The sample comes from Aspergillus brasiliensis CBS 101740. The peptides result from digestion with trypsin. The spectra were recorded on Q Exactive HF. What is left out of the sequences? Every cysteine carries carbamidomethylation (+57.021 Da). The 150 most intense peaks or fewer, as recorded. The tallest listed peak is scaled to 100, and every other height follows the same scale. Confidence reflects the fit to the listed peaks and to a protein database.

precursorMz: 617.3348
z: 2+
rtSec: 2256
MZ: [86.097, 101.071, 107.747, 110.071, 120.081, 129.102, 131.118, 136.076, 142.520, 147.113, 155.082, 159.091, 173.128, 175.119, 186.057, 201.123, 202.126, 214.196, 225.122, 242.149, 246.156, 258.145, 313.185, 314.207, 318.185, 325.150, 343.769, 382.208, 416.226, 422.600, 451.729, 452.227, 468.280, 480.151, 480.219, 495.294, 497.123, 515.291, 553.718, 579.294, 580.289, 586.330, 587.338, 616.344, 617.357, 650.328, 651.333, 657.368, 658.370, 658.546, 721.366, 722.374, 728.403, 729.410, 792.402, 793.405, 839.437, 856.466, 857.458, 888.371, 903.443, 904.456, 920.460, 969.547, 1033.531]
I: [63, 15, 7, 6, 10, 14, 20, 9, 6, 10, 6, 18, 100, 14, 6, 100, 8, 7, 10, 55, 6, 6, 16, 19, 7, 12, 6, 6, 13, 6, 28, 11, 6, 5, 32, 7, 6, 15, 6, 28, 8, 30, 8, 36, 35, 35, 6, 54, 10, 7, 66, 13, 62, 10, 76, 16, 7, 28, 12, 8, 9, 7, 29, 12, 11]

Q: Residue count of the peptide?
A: 12 residues.

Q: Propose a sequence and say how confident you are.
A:
1) SILQAAAVSM[+15.9949]AR: 99%

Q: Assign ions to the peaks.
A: imm. L/I (86.097); imm. Q (101.071); a(2) (173.128); y(1) (175.119); b(2) (201.123); b(2) isotope (202.126); int(LQ) (242.149); y(2) (246.156); int(AVS) (258.145); int(LQA) (313.185); b(3) (314.207); y(4)-CH4SO (416.226); y(9)-H2O++ (451.729); y(9)-H2O++ isotope (452.227); y(4) (480.219); b(5)-H2O (495.294); y(5)-CH4SO (515.291); y(5) (579.294); y(6)-CH4SO (586.330); y(6)-CH4SO isotope (587.338); y(6) (650.328); y(6) isotope (651.333); y(7)-CH4SO (657.368); y(7)-CH4SO isotope (658.370); y(7) (721.366); y(7) isotope (722.374); y(8)-CH4SO (728.403); y(8)-CH4SO isotope (729.410); y(8) (792.402); y(8) isotope (793.405); y(9)-CH4SO (856.466); y(9) (920.460); y(10)-CH4SO (969.547)

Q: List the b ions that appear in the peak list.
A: b2 and b3.

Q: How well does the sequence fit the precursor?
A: A theoretical m/z of 617.3346 puts the error at +0.3 ppm.